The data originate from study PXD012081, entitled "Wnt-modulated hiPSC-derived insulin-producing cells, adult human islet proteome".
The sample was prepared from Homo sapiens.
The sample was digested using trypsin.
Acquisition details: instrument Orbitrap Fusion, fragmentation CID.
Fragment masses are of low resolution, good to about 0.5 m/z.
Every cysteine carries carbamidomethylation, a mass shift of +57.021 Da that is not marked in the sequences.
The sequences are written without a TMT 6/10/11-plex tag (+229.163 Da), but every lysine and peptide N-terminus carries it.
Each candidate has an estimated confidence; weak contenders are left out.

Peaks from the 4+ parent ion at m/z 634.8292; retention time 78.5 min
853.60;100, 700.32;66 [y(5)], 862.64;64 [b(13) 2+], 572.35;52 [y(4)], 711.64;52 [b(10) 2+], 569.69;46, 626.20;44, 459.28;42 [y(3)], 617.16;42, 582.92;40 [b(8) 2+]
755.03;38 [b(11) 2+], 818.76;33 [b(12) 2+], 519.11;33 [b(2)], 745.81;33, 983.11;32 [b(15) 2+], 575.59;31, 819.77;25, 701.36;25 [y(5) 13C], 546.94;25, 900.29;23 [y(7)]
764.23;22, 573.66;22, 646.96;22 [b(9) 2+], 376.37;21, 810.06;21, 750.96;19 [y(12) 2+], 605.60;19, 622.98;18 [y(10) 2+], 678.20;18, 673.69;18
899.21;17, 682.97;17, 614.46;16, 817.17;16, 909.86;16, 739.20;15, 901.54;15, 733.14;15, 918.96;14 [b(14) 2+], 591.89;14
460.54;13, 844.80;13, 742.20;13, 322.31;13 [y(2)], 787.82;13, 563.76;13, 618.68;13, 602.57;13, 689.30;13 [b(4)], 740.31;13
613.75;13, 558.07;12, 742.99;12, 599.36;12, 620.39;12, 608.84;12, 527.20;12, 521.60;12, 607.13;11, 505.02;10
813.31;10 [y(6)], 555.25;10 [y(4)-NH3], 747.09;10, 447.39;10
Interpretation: CELGPLHQQESQSLQLHFR, very strong
Precursor mass error: +0.9 ppm
Matched intensity: 42%
Cleavages seen: 13 of 18
Protein's organism: Homo sapiens
Residues whose order the peaks leave open: C1-E2, L3-G4, P5-H7, F18-R19